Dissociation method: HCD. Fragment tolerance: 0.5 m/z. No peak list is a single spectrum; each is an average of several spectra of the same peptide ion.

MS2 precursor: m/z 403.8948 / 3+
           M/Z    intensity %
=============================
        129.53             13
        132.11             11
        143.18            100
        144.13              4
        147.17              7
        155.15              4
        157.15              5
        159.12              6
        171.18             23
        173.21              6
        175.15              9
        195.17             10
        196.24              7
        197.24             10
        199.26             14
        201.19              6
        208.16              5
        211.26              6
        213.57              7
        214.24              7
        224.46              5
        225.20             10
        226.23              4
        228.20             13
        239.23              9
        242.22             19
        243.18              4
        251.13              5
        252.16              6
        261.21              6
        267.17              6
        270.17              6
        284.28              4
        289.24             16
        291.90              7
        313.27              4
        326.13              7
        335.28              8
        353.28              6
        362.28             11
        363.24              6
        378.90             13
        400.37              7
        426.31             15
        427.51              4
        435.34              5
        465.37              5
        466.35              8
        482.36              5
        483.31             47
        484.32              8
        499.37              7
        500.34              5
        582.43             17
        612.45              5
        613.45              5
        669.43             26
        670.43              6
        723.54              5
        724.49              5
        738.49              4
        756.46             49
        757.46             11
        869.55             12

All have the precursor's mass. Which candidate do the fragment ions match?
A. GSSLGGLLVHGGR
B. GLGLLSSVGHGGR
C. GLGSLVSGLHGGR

The answer is B. Count of matched b and y ions: 4 for A, 16 for B and 7 for C.

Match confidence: 99%
Ions assigned: a2 at 143.18, y1-H2O at 157.15, b2 at 171.18, y1 at 175.15, y6³⁺ at 195.17, b3 at 228.20, y5²⁺ at 242.22, y3 at 289.24, y6²⁺ at 291.90, y7²⁺ at 335.28, y8²⁺ at 378.90, y4 at 426.31, y4 isotope at 427.51, y9²⁺ at 435.34, y5 at 483.31, y5 isotope at 484.32, y6 at 582.43, y7 at 669.43, y7 isotope at 670.43, y8 at 756.46, y8 isotope at 757.46, y9 at 869.55